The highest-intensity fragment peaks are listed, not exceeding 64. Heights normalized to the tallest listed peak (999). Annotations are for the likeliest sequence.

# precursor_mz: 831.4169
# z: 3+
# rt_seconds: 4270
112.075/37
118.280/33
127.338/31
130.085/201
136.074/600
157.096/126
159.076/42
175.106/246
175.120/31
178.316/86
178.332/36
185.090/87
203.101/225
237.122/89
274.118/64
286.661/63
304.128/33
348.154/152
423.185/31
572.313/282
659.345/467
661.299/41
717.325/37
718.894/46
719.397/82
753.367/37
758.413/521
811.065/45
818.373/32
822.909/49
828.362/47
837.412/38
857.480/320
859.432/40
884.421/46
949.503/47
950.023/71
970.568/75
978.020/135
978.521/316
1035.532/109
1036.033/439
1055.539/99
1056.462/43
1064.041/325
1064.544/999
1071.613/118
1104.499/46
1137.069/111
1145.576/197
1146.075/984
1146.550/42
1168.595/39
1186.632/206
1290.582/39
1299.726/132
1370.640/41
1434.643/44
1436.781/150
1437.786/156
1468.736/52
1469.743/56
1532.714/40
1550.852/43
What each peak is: y1+ 175.120, y5+ 572.313, y5++ 286.661, y6+ 659.345, y7+ 758.413, y8+ 857.480, y9+ 970.568, y10+ 1071.613, y11+ 1186.632, y12+ 1299.726, y13+ 1436.781, y13++ 718.894, y17++ 949.503, y18++ 978.020, y19++ 1035.532, y20++ 1064.041, y21++ 1145.576, b2+ 203.101, b4+ 423.185, b10+ 1056.462, y20-NH3++ 1055.539, y21-NH3++ 1137.069, b2-H2O+ 185.090, b3-H2O+ 348.154, a2+ 175.106, Y immonium 136.074, y13+ isotope 1437.786
Proposed sequence: TTYGN(+0.98)GGQYIHLDTLVVSPTAQR 98%
Modifications: deamidation on N5
Chemical formula: C109H170N30O37
Monoisotopic mass: 2491.2343 Da
Error: -2.2 ppm
Matched intensity: 52%
Bond coverage: 15 of 22
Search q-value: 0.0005
Precursor neutral mass: 2491.229 Da
Order not shown by the fragments: G7-I10, P19-Q22

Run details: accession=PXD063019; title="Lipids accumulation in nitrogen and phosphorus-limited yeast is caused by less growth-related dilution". The study's record names Yarrowia lipolytica and Rhodotorula toruloides. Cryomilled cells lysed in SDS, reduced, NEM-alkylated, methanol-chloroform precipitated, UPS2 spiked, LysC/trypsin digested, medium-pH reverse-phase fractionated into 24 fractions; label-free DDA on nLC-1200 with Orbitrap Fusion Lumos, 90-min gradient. Conditions of this sample: strain: IFO0880; material: cells; method: label-free data-dependent acquisition, Orbitrap Fusion Lumos. Enzyme used for proteolysis: trypsin. Fragmentation type: HCD.